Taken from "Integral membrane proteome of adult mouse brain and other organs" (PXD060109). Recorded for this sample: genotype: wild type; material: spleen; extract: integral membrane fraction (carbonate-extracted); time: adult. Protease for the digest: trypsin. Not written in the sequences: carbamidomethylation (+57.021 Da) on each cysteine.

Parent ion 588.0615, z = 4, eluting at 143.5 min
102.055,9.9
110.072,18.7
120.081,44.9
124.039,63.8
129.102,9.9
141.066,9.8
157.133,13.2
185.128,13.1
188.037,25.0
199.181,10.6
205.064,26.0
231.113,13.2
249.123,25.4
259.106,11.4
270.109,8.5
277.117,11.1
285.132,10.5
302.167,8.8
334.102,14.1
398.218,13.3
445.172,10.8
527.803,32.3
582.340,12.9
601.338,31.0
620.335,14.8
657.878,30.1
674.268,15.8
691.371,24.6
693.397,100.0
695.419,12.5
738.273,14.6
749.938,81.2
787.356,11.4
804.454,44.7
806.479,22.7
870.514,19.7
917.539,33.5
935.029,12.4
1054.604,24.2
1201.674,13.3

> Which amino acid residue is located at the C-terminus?
Lysine, symbol K.

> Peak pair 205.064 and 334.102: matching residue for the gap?
Observed 129.038, residue mass 129.043, matched to glutamate (E).

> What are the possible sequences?
GM(+15.99)EFEGAIIALFHLLATRTDK
Chance of being right: 0.99

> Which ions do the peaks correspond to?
[(102.055, "immonium E"), (110.072, "immonium H"), (120.081, "immonium F"), (129.102, "y1-H2O"), (141.066, "b2-CH4SO"), (157.133, "internal-AI-CO"), (185.128, "internal-AI"), (205.064, "b2"), (249.123, "internal-EF-CO"), (259.106, "internal-EF-H2O"), (270.109, "b3-CH4SO"), (277.117, "internal-EF"), (285.132, "internal-FH"), (334.102, "b3"), (398.218, "internal-LFH"), (527.803, "y9++"), (601.338, "y10++"), (620.335, "y5"), (657.878, "y11++"), (691.371, "y6"), (693.397, "y12++"), (738.273, "b7"), (749.938, "y13++"), (787.356, "b8-CH4SO"), (804.454, "y7"), (806.479, "y14++"), (870.514, "y16++"), (917.539, "y8"), (935.029, "y17++"), (1054.604, "y9"), (1201.674, "y10")]